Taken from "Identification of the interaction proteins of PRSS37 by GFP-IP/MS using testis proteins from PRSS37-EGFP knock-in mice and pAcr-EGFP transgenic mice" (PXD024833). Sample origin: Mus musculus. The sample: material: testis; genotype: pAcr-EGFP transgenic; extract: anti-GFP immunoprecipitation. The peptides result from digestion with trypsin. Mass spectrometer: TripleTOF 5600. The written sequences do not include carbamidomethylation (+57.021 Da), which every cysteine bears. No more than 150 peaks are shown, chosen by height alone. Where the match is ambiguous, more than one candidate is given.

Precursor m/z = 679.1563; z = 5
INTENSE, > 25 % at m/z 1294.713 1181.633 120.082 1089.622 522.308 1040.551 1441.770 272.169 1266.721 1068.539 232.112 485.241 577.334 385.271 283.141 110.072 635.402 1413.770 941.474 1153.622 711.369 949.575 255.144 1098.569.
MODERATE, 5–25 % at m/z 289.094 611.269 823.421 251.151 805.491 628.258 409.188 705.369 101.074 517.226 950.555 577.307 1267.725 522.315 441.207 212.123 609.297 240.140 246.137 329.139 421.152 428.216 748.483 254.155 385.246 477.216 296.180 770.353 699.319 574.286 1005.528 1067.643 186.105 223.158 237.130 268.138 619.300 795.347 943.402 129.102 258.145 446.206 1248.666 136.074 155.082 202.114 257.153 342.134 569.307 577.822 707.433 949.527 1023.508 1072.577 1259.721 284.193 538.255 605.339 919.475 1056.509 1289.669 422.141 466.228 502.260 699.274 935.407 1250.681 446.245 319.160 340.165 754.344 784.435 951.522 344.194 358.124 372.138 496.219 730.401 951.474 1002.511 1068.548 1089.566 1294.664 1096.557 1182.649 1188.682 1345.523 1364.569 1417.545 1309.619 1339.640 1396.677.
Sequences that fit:
* RRPPSQCSVLLFPGQGCQAVGM[+15.9949]GSGLLHLPR (prob. 90%)
Modifications: oxidation on M22 | Molecular formula: C145H239N47O41S3 | Matched intensity: 35% | Bond coverage: 12 of 30 | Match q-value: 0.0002 | Species: Mus musculus
Matched peaks: imm H 110.072; imm F 120.082; y2-NH3+ 255.144; int SGL 258.145; y2+ 272.169; int PGQ 283.141; b2-NH3+ 296.180; b8++ 485.241; y4+ 522.315; y11++ 577.307; y5+ 635.402; b6-NH3+ 705.369; y6+ 748.483; y7+ 805.491; y9+ 949.575; b8-H2O+ 951.474; b9+ 1068.539; y11-CH4SO+ 1089.622; y11+ 1153.622; b10+ 1181.633; y12-CH4SO+ 1188.682; y13-CH4SO+ 1259.721; b11+ 1294.713; b12+ 1441.770